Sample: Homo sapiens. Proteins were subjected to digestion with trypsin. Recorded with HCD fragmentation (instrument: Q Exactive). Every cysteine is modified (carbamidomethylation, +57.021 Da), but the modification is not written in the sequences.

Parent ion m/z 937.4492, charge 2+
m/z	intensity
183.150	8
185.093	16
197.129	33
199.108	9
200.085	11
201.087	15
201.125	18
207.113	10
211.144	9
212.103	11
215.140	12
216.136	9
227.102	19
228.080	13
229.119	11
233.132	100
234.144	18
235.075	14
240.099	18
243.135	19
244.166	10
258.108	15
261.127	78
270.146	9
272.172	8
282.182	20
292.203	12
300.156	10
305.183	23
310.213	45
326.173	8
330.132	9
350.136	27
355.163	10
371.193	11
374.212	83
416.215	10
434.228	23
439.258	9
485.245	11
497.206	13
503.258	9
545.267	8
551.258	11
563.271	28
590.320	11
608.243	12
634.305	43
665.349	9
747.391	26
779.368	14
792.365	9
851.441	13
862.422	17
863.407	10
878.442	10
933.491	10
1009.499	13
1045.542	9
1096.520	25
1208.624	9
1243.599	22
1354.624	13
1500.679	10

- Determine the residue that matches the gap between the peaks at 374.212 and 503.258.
  The difference is 129.046, which corresponds to glutamate (E), residue mass 129.043.

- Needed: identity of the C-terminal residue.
  Lysine, written K.

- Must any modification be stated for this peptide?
  Yes - oxidation on M1.

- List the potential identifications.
  M[Oxidation]LLEQFSFDIAEEASK
Estimated probability: 99%
Also possible: n/a

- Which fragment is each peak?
  233.132 [a2], 374.212 [b3], 261.127 [b2], 310.213 [b3-64], 634.305 [y6], 197.129 [b2-64], 563.271 [y5], 350.136 [internal SFD], 747.391 [y7], 1096.520 [y10], 305.183 [y3], 434.228 [y4], 1243.599 [y11], 243.135 [internal LE], 201.125 [internal DI-28], 240.099 [internal EQ-18], 234.144 [y2], 862.422 [y8], 201.087 [internal AE], 258.108 [internal EQ], 1009.499 [y9], 497.206 [internal FSFD], 1354.624 [y12-17], 215.140 [internal LE-28], 371.193 [internal LEQ], 485.245 [b4-18], 229.119 [internal DI], 416.215 [y4-18], 300.156 [internal DIA], 1500.679 [y13], 330.132 [internal AEE], 216.136 [y2-18], 439.258 [b4-64], 503.258 [b4], 545.267 [y5-18]

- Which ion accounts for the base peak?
  m/z 233.132 is due to a2, that is, the first 2 residues (ML), charge 1+, minus CO.

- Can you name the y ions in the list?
  y2, y3, y4, y5, y6, y7, y8, y9, y10, y11 and y13.

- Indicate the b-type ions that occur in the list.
  b2, b3 and b4.

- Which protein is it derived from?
  Disintegrin and metalloproteinase domain-containing protein 17 (ADAM17, P78536), residues 316 to 331.